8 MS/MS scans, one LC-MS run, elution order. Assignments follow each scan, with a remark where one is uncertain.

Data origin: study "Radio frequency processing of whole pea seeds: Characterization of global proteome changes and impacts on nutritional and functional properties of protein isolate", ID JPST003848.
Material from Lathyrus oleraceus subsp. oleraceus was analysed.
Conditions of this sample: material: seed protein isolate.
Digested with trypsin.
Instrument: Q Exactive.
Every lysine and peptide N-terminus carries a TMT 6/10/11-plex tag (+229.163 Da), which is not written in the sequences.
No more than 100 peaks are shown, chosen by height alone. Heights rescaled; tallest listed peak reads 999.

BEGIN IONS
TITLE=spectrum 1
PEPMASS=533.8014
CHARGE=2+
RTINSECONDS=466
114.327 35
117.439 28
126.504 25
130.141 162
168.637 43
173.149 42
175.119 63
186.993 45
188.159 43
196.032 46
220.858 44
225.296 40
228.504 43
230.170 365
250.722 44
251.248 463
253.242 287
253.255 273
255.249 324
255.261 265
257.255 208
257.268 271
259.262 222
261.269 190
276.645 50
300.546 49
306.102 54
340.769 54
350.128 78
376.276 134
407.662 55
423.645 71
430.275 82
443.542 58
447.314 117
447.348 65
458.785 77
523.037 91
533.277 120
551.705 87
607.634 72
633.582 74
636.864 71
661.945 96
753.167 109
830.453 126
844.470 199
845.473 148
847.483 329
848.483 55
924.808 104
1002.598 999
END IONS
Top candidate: none found

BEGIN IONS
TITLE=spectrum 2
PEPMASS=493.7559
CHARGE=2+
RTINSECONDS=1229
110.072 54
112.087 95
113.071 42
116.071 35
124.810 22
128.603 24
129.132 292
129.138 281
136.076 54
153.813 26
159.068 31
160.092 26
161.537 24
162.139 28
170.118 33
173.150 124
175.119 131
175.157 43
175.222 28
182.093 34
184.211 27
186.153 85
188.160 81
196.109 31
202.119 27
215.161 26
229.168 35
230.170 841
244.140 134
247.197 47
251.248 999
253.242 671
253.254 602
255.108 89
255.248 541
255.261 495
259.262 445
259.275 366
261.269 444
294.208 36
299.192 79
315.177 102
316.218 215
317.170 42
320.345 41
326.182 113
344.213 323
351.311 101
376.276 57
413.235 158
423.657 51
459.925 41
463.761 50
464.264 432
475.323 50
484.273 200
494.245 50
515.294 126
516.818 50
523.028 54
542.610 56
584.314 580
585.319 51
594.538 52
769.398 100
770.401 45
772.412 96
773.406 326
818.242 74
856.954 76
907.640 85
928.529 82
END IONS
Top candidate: no confident match

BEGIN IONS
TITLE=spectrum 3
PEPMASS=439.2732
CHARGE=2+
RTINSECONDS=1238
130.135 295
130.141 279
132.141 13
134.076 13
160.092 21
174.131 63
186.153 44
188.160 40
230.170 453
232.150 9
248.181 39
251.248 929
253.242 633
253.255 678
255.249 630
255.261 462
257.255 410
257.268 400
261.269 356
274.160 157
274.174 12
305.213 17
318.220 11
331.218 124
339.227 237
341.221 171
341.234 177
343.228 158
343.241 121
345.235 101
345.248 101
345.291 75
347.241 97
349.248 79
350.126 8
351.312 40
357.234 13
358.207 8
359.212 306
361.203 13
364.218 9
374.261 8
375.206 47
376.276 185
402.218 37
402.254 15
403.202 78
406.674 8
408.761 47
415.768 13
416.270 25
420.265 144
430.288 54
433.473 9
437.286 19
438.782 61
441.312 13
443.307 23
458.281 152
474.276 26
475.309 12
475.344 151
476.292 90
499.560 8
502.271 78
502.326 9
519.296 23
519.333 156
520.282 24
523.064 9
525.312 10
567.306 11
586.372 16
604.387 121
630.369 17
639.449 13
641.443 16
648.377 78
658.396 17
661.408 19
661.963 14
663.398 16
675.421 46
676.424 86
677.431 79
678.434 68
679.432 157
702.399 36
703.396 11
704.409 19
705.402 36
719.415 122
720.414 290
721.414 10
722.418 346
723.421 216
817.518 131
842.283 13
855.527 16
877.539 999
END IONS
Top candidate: unidentified

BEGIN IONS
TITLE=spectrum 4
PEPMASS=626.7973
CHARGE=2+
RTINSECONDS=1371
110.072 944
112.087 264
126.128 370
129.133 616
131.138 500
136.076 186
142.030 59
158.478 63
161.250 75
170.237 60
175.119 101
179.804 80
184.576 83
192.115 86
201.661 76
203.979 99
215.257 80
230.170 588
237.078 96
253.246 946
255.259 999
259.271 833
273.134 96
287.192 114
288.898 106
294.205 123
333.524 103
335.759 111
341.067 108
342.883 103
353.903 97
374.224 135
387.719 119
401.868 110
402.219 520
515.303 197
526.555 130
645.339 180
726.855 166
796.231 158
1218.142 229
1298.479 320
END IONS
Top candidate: unidentified

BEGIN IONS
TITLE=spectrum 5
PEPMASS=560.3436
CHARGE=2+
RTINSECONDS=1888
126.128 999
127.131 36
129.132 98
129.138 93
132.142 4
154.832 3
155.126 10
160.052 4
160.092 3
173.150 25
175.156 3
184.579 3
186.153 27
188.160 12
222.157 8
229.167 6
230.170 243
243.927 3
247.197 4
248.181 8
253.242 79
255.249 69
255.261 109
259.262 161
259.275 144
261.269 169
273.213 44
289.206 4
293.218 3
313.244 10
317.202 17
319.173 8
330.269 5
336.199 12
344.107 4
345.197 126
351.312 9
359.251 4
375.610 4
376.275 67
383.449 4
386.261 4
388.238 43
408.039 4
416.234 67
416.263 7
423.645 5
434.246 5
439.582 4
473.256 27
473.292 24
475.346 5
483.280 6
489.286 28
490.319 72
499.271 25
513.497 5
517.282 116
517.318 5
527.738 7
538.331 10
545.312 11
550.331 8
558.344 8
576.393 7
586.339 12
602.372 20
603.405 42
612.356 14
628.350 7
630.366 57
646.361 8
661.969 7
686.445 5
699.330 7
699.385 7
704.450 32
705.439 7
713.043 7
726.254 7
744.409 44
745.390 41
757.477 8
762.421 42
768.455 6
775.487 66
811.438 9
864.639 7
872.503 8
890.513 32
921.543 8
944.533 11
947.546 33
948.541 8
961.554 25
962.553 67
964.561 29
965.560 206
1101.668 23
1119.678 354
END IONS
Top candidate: DATGAVK
Estimated probability: 0.45
Explained peaks:
- reporter ion, 126.128
- reporter ion, 127.131
- reporter ion, 129.132
- reporter ion, 129.138
- intact tag, 230.170
- a1, 317.202
- b1, 345.197
- y1-NH3, 359.251
- y1, 376.275
- a2, 388.238
- b2, 416.234
- y2, 475.346
- a3, 489.286
- b3-H2O, 499.271
- b3, 517.282
- y4, 603.405
- y5-H2O, 686.445
- y5, 704.450
- b6, 744.409
- y6-H2O, 757.477
- y6, 775.487
- precursor, 1119.678

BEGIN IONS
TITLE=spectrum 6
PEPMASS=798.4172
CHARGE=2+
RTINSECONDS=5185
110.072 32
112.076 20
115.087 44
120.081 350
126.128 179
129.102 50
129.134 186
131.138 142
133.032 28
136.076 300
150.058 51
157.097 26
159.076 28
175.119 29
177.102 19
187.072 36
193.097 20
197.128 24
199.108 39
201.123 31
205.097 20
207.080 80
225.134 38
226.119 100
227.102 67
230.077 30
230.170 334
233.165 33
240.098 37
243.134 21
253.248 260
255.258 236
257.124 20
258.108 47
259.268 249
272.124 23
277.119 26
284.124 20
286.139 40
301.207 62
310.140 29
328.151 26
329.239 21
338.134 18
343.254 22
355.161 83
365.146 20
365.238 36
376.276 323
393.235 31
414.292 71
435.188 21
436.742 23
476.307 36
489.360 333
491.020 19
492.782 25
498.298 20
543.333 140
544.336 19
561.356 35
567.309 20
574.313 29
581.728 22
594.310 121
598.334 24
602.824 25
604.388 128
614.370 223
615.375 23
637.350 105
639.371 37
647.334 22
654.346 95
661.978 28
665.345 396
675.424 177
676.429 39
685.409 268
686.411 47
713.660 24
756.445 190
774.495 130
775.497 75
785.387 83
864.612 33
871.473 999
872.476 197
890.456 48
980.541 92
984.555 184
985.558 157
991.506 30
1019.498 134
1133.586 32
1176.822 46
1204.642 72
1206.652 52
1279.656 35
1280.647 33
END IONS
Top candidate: unidentified
A peptide near this m/z would explain some peaks: AIEAAADIYGVDSIVADIK/3 at m/z 798.12, with y1 376.276, b2 414.292, y2 489.360, b3 543.333, y3 604.388, b4 614.370, y4 675.424, b5 685.409, b6 756.445, y5 774.495, b7 871.473, b8 984.555, b10 1204.642

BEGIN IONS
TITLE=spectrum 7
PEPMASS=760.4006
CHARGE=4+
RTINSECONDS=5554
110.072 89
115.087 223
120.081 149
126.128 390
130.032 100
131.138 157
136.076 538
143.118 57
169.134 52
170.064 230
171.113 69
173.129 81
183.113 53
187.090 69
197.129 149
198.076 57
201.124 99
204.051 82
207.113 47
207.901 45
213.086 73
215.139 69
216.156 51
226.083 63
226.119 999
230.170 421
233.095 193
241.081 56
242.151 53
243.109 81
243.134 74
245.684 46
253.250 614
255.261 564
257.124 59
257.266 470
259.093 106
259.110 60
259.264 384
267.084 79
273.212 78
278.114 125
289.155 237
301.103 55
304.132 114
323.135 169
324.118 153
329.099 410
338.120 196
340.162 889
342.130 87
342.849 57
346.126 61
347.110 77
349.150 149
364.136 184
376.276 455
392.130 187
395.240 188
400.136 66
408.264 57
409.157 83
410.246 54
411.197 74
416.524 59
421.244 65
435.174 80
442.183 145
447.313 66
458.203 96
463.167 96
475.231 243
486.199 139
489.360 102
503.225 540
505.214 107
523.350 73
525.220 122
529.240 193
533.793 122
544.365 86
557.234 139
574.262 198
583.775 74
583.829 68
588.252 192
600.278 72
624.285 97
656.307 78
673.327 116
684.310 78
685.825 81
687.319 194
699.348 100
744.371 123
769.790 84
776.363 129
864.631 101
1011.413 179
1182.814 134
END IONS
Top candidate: not identified

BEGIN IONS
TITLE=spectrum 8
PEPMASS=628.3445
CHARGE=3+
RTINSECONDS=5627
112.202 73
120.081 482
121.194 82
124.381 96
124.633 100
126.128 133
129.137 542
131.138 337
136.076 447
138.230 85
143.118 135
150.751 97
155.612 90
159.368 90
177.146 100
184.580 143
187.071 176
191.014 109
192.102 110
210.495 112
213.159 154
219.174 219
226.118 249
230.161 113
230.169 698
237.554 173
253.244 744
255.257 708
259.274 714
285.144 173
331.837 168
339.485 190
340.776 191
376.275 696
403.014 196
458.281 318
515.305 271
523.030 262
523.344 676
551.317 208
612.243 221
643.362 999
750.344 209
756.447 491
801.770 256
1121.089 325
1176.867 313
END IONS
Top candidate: no peptide assigned